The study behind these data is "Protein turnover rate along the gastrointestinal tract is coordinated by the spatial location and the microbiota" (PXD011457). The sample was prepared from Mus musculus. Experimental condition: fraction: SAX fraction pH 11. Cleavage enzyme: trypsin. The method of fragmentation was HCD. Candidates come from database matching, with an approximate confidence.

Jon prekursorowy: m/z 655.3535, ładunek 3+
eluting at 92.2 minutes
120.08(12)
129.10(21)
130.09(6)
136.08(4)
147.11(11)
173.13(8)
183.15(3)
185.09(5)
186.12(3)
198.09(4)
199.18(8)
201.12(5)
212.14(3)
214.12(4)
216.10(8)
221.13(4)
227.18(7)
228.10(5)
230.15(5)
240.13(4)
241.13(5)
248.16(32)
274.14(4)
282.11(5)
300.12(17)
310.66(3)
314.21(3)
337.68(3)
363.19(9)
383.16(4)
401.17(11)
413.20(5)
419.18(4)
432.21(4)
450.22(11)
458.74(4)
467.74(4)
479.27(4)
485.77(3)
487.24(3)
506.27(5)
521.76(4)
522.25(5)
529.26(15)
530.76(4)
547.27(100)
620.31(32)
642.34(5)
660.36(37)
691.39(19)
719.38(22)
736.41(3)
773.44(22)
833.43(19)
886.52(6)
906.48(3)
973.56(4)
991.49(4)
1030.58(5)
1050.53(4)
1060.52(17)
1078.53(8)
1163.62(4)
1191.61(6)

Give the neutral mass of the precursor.
Using (m/z − 1.00728) × 3, the mass is 1963.039 Da.

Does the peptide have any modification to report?
Nope.

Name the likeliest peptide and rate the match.
1. TRTFNVNTGSLLLPSDTK | 99%

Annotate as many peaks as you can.
120.08 [imm(F)] | 129.10 [y1-H2O] | 130.09 [y1-NH3] | 147.11 [y1] | 173.13 [internal SL-CO] | 185.09 [internal PS] | 186.12 [internal NV-CO] | 198.09 [internal NT-H2O] | 199.18 [internal LL-CO] | 201.12 [internal SL] | 214.12 [internal NV] | 216.10 [internal NT] | 227.18 [internal LL] | 230.15 [y2-H2O] | 241.13 [b2-NH3] | 248.16 [y2] | 274.14 [y5(2+)] | 282.11 [internal PSD-H2O] | 300.12 [internal PSD] | 310.66 [b5(2+)] | 314.21 [internal SLL] | 363.19 [y3] | 401.17 [internal PSDT] | 413.20 [internal LPSD] | 432.21 [y4-H2O] | 450.22 [y4] | 458.74 [b8-H2O(2+)] | 467.74 [b8(2+)] | 487.24 [b9-H2O(2+)] | 506.27 [b4] | 529.26 [y5-H2O] | 530.76 [b10-H2O(2+)] | 547.27 [y5] | 620.31 [b5] | 642.34 [y6-H2O] | 660.36 [y6] | 691.39 [a6] | 719.38 [b6] | 773.44 [y7] | 833.43 [b7] | 886.52 [y8] | 973.56 [y9] | 991.49 [b9] | 1030.58 [y10] | 1050.53 [a10] | 1060.52 [b10-H2O] | 1078.53 [b10] | 1163.62 [a11] | 1191.61 [b11]

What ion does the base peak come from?
It is y5 at m/z 547.27: the last 5 residues (PSDTK), charge 1+.

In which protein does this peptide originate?
X-ray repair cross-complementing protein 6 (Xrcc6, P23475), residues 298 to 315.

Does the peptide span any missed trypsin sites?
Missed cleavages: 1; C-terminal to R2.

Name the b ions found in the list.
b4, b5, b6, b7, b8, b9, b10 and b11.